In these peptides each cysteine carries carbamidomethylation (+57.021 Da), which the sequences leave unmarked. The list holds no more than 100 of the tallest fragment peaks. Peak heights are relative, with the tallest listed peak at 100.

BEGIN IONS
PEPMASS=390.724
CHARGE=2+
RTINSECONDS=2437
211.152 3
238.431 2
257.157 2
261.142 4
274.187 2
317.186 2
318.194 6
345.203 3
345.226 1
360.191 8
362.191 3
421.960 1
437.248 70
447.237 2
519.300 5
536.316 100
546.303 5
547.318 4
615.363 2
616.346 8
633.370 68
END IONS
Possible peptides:
1) FKGSVSR: moderate, 75%
Neutral mass: 779.433 Da
Ions assigned:
633.370 → y6
616.346 → y6-NH3
519.300 → b5
317.186 → y6^2
615.363 → y6-H2O

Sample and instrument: Biological source: Flavobacterium johnsoniae. Sample conditions: medium: CYE medium. Digested with trypsin. Acquired on timsTOF Pro.